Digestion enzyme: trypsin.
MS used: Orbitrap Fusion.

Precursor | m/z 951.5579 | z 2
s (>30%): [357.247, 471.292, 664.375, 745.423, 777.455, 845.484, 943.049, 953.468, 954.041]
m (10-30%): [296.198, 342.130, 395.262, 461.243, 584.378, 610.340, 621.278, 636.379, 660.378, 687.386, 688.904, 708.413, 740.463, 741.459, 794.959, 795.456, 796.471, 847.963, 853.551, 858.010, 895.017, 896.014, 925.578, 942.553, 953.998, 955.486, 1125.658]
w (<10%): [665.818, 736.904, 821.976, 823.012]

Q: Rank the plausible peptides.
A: {"IVTVNHISNALGVINPIK": "99%"}

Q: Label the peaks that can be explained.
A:
943.05	parent-NH3(2+)
664.38	b6
471.29	y4
777.46	b7
357.25	y3
845.48	y16(2+)
745.42	y14(2+)
1125.66	y11
610.34	b12(2+)
942.55	parent-H2O(2+)
636.38	a6
795.46	y15(2+) 13C
296.20	b3-H2O
794.96	y15(2+)
584.38	y5
740.46	y7
395.26	b4-H2O
853.55	y8
895.02	y17(2+)
736.90	y14-NH3(2+)
821.98	b16(2+)

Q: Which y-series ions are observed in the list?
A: y3, y4, y5, y7, y8, y11, y14, y15, y16 and y17.

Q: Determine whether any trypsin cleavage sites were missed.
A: No missed sites.